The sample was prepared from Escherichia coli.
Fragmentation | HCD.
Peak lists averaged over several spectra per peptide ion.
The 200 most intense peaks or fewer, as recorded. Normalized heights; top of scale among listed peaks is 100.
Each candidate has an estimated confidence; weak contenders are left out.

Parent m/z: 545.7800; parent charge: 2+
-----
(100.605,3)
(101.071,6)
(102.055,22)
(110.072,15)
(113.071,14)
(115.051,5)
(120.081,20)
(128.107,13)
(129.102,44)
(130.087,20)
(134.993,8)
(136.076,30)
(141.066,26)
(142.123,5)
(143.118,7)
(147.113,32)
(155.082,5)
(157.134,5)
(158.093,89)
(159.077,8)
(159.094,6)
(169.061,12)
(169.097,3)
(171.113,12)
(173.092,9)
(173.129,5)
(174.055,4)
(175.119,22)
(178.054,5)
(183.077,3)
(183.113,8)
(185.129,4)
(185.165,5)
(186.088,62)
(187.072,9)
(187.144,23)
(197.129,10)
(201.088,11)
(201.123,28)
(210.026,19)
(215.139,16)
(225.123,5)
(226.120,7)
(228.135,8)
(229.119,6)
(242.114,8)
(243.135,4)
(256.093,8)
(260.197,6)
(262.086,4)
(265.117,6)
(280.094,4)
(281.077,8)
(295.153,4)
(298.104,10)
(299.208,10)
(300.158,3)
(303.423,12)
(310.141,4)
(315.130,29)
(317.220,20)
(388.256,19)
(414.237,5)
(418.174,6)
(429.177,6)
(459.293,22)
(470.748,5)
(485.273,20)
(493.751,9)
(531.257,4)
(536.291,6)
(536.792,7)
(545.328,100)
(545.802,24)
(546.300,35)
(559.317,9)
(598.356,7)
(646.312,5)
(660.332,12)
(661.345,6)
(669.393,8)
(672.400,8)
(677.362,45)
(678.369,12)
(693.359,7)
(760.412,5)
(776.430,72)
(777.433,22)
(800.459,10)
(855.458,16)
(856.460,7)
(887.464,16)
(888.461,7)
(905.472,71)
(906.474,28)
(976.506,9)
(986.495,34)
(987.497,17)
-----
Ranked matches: {"NAEVW[Dioxidation]AAGLK": "99%"}
Modifications: dioxidation on W5; Molecular formula: C48H75N13O16; Share of listed intensity explained: 52%; Backbone bonds with an ion: 9 of 9; Species: Escherichia coli; Order not shown by the fragments: none
Annotated peaks: 158.093 a2; 776.430 y7; 905.472 y8; 186.088 b2; 677.362 y6; 129.102 y1-H2O; 147.113 y1; 315.130 b3; 906.474 y8 13C; 201.123 internal EV-CO; 102.055 E immonium; 459.293 y5; 777.433 y7 13C; 317.220 y3; 130.087 y1-NH3; 388.256 y4; 887.464 y8-H2O; 660.332 y6-NH3; 171.113 internal GL; 678.369 y6 13C; 169.061 b2-NH3; 201.088 internal AE; 299.208 y3-H2O; 298.104 b3-NH3; 173.092 internal AE-CO; 976.506 y9; 888.461 y8-H2O 13C; 143.118 internal GL-CO; 229.119 internal EV; 260.197 y2; 418.174 internal W[Dioxidation]AAG; 159.094 W immonium; 661.345 y6-NH3 13C; 183.077 internal AE-H2O; 300.158 internal AEV